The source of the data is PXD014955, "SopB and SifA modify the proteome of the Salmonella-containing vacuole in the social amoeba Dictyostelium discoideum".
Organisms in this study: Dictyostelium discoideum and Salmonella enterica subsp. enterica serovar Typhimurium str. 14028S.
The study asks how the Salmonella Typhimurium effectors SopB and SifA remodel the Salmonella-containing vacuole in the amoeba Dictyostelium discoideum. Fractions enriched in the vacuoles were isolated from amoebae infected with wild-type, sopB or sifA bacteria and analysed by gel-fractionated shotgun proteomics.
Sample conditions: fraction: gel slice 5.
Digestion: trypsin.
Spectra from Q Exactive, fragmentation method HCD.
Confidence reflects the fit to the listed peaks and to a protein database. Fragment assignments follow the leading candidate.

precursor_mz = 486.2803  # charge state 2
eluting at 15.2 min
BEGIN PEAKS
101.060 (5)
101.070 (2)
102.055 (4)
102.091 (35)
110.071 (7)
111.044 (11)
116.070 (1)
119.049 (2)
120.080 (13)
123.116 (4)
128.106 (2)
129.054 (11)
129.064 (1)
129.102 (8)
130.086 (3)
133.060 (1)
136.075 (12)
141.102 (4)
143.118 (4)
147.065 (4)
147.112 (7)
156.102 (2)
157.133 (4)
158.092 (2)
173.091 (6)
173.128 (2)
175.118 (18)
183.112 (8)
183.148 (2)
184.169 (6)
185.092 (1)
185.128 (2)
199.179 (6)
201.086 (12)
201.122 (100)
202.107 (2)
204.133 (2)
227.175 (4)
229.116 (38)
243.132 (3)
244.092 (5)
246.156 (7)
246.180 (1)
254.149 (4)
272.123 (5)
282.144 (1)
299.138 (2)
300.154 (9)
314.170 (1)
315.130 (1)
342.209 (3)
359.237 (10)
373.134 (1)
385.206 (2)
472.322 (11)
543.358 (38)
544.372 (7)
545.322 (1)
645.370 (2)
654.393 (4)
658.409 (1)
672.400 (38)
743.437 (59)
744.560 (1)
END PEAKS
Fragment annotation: y1+ = 175.118, y2+ = 246.156, y3+ = 359.237, y4+ = 472.322, y5+ = 543.358, y6+ = 672.400, y7+ = 743.437, b2+ = 229.116, b3+ = 300.154, y1-NH3+ = 158.092, y3-NH3+ = 342.209, y6-H2O+ = 654.393, b3-H2O+ = 282.144, a2+ = 201.122, internal LA-CO = 157.133, internal AE-CO = 173.091, internal LA = 185.128, internal LI-CO = 199.179, internal AE = 201.086, internal LI = 227.175, internal AEA = 272.123, internal LAE = 314.170, internal LAEA = 385.206, imm E = 102.055
Proposed peptide: DLAEALIAR - 0.99
PTMs: none
Chemical formula: C42H74N12O14
Cleavages seen: 7 of 8
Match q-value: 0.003
Measured neutral mass: 970.546 Da